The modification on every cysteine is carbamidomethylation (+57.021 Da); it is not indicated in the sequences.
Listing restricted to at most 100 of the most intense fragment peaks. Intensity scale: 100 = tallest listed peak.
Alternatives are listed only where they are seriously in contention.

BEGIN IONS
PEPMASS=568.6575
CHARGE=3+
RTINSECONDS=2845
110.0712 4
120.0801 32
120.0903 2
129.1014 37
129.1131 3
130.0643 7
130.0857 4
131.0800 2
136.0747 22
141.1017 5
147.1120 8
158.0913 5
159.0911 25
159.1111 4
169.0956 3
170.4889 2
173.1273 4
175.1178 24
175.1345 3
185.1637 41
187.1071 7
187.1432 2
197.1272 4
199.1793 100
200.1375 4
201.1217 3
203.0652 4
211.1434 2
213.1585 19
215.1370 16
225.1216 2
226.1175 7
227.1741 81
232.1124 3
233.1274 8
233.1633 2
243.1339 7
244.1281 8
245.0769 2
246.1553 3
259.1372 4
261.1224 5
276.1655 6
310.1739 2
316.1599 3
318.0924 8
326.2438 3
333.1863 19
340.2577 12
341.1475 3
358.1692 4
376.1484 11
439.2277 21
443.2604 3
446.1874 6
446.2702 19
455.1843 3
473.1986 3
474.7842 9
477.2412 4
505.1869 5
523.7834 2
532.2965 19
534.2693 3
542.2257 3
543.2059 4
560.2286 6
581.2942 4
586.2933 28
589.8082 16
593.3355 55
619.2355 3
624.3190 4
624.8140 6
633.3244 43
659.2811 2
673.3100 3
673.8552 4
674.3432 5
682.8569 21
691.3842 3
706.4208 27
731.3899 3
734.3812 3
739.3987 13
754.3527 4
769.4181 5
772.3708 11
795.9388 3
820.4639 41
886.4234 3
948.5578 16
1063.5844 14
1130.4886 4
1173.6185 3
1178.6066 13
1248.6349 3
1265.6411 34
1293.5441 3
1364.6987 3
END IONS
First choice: ILLVSDDKNIFLSAR
How sure: high
Molecular formula: C77H130N20O23; Calculated monoisotopic mass: 1702.9618 Da; Precursor mass error: -6.5 ppm; Bonds covered: 14 of 14; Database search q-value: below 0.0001; Neutral mass: 1702.951 Da
Fragment annotation:
- 120.0801: immonium F
- 129.1131: immonium R
- 158.0913: y_1-NH3
- 159.1111: internal-VS-CO
- 169.0956: internal-VS-H2O
- 173.1273: internal-LS-CO
- 175.1178: y_1
- 185.1637: internal-LV-CO
- 187.1071: internal-VS
- 199.1793: a_2
- 201.1217: internal-LS
- 203.0652: internal-SD
- 213.1585: internal-LV
- 227.1741: b_2
- 244.1281: internal-DK
- 246.1553: y_2
- 316.1599: y_3-NH3
- 318.0924: internal-SDD
- 326.2438: internal-LLV
- 333.1863: y_3
- 340.2577: b_3
- 358.1692: internal-DKN
- 446.1874: internal-SDDK
- 446.2702: y_4
- 473.1986: internal-DDKN
- 474.7842: y_8 2+
- 523.7834: y_9-NH3 2+
- 532.2965: y_9 2+
- 581.2942: y_10-NH3 2+
- 589.8082: y_10 2+
- 593.3355: y_5
- 624.3190: y_11-H2O 2+
- 624.8140: y_11-NH3 2+
- 633.3244: y_11 2+
- 673.8552: y_12-H2O 2+
- 674.3432: y_12-NH3 2+
- 682.8569: y_12 2+
- 706.4208: y_6
- 739.3987: y_13 2+
- 795.9388: y_14 2+
- 820.4639: y_7
- 948.5578: y_8
- 1063.5844: y_9
- 1178.6066: y_10
- 1265.6411: y_11
- 1364.6987: y_12
Probably mixed in: ELAPYDENWFYTR [z=3] - b_2 243.1339, y_2 276.1655, y_3 439.2277, y_4 586.2933, y_5 772.3708, y_8 1130.4886, y_9 1293.5441

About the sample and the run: Digestion protease: trypsin. Instrument: Orbitrap Exploris 480; fragmentation: HCD.